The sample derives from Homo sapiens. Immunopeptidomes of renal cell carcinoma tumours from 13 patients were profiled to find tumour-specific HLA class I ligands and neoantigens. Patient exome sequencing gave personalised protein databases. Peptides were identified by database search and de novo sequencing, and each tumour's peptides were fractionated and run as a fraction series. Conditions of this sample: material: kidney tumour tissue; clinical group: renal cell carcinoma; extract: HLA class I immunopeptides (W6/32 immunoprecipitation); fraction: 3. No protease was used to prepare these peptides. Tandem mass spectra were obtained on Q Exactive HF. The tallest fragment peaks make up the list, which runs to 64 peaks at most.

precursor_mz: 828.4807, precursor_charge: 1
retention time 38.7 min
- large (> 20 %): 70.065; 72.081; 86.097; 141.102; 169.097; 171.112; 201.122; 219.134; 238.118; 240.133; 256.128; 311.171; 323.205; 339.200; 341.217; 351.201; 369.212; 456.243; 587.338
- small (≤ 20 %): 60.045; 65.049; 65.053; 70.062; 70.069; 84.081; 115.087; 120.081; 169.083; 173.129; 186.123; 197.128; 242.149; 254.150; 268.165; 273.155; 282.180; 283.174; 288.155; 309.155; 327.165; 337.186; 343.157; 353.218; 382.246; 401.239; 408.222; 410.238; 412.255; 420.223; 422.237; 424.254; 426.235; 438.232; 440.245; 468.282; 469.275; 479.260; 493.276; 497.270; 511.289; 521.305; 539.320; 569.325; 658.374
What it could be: {"VAAPASLSL": "near certain, 98%"}
Monoisotopic mass: 827.4753 Da
Mass error: -2.2 ppm
Backbone bonds with an ion: 6 of 8
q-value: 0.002
Observed mass: 827.473 Da
Ion assignments:
- imm(S), 60.045
- imm(P), 70.065
- imm(V), 72.081
- imm(L/I), 86.097
- b2, 171.112
- y2-18, 201.122
- y2, 219.134
- int(PAS-18), 238.118
- int(AAP), 240.133
- b3, 242.149
- int(PAS), 256.128
- int(SLS), 288.155
- int(AAPA), 311.171
- int(APAS), 327.165
- b4, 339.200
- int(PASL), 369.212
- a5, 382.246
- y4-18, 401.239
- b5, 410.238
- int(PASLS), 456.243
- a6, 469.275
- b6-18, 479.260
- b6, 497.270
- y6-18, 569.325
- y6, 587.338
- y7, 658.374